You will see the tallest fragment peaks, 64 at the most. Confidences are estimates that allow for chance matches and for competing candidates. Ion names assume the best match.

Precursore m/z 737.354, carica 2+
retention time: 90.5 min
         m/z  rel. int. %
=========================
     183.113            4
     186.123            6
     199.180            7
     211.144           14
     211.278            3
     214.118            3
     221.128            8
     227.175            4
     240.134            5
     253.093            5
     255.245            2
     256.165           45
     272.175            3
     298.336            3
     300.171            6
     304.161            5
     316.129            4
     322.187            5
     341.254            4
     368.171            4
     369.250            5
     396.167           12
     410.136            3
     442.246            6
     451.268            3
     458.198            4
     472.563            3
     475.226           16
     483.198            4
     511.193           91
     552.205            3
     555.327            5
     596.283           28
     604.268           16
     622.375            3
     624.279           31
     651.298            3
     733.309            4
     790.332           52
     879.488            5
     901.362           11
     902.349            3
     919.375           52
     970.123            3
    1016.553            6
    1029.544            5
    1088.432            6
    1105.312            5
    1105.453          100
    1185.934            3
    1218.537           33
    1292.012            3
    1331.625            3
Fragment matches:
mz,ion
304.16,y2
475.23,y4
604.27,y5
733.31,y6
790.33,y7
919.38,y8
1105.45,y9
1218.54,y10
1331.63,y11
256.17,b3
369.25,b4
555.33,b5
458.20,y4-NH3
901.36,y8-H2O
902.35,y8-NH3
1088.43,y9-NH3
341.25,a4
199.18,int II-CO
227.18,int II
272.18,int IW-CO
300.17,int IW
316.13,int WE
Leading candidate: AAIIWEGEEGNER
Conf.: near certain, 99%
Runners-up: -
Mods: none | Molecular formula: C63H96N18O23 | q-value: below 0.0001 | Source protein: Acetyl-coenzyme A synthetase (acsA, Q8KBY0) | Protein positions: 108-120 | Species: Chlorobaculum tepidum

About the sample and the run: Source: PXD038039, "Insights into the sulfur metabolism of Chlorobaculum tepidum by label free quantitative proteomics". The sample originates from Chlorobaculum tepidum TLS. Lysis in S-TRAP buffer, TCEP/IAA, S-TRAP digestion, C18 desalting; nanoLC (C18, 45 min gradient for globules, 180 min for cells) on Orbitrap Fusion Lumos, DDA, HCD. The sample: material: whole cell lysate; time: 20 hours post incubation. The peptides result from digestion with trypsin. Fragmentation by HCD.